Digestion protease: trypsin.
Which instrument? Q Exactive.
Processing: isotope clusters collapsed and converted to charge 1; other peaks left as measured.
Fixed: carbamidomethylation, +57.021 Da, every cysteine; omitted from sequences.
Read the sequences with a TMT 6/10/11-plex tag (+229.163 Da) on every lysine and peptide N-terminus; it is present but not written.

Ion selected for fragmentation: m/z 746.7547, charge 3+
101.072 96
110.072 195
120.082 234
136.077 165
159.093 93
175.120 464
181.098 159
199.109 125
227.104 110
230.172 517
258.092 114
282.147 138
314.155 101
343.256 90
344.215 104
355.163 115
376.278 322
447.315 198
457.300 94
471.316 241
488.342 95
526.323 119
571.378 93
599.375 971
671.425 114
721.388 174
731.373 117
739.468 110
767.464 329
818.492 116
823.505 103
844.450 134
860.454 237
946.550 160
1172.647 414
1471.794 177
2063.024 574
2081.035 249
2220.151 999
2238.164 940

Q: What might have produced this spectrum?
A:
1. IGAQPAPTTPEQFAALIQR, 99%

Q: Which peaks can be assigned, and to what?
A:
175.120: y1
671.425: y6
818.492: y7
946.550: y8
1172.647: y10
1471.794: y13
343.256: b1
471.316: b3
599.375: b4
767.464: b6
571.378: a4
739.468: a6
355.163: PEQ internal
101.072: immonium Q
120.082: immonium F
230.172: tag ion